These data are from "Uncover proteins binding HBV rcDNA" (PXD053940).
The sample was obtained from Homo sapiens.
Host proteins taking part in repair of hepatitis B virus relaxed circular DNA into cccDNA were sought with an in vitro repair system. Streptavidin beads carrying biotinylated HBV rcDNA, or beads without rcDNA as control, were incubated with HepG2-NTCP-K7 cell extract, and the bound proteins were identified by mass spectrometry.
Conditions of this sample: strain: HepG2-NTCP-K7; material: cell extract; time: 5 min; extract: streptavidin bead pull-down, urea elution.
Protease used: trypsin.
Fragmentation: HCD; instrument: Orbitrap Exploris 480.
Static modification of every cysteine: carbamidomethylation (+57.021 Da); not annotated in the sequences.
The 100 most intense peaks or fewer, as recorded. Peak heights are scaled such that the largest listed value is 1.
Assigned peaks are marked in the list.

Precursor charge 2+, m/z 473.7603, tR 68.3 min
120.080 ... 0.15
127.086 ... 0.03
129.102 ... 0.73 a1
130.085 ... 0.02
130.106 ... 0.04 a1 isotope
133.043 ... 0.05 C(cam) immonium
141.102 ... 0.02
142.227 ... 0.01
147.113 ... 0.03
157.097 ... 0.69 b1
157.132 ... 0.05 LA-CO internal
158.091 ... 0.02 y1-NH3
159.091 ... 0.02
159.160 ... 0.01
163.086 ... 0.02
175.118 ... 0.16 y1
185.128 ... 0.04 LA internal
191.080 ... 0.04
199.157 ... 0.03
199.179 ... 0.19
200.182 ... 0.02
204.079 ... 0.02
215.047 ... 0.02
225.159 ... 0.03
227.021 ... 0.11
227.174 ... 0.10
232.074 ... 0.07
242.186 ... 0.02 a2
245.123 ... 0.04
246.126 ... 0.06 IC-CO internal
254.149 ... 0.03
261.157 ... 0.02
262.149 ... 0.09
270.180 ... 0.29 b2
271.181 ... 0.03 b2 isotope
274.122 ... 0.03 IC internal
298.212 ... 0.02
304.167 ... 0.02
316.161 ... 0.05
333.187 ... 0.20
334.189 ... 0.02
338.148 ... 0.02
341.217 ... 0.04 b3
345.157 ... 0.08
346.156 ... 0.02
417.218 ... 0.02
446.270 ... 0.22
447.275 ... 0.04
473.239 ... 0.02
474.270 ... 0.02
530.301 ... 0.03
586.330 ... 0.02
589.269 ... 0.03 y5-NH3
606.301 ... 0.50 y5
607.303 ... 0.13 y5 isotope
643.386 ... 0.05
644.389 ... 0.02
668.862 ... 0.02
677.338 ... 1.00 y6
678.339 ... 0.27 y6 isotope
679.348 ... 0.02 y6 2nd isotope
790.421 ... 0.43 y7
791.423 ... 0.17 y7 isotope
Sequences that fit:
- (+43.01)-ILATGICR	good
PTMs: carbamylation on the N-terminus | Elemental formula: C39H71N13O12S | Monoisotopic mass: 945.5066 Da | Cleavages seen: 4 of 7 | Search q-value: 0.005 | Protein's organism: Homo sapiens | Observed mass: 945.506 Da